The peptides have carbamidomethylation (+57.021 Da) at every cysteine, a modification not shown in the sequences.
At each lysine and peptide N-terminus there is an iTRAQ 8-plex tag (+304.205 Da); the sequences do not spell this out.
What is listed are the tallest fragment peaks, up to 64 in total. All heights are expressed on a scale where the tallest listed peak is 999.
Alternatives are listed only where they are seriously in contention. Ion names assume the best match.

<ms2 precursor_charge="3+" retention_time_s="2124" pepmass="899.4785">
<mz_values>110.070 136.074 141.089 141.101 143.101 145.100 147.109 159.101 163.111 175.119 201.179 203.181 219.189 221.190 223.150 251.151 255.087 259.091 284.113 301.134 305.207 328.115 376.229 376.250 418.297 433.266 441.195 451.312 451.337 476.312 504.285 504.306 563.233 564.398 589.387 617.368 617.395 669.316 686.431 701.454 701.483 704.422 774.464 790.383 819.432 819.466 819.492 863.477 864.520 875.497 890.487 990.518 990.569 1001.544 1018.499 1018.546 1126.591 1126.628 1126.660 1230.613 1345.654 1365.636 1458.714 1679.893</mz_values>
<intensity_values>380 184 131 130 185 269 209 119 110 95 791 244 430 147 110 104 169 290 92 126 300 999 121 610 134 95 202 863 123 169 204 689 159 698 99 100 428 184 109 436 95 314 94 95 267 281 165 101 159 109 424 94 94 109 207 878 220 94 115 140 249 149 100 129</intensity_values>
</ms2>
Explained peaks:
imm. H: 110.070
imm. Y: 136.074
PDD internal: 328.115
b1: 376.250
PDDL internal: 441.195
y1: 451.312
a2: 476.312
b2: 504.306
y2: 564.398
a3: 589.387
b3: 617.395
y3: 701.454
b4: 704.422
y4: 864.520
y6: 1126.628
y11: 1679.893
Assignment: AQISNAQPDDLIDFYHLK
Confidence: 0.99
Alternatives: nothing close
Theoretical neutral mass: 2695.4431 Da | Precursor error: -10.9 ppm | Explained intensity: 41% | Backbone bonds with an ion: 10 of 17 | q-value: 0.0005 | Observed mass: 2695.414 Da | Residues whose order the peaks leave open: N5-Q7, P8-I12, D13-F14

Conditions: The specimen is from Arachis hypogaea. Recorded for this sample: run type: fraction series; material: shell; extract: high-pH reversed-phase peptide fraction; itraq channels: mixed treatment conditions. Protease used: trypsin. Instrument of acquisition: TripleTOF 5600.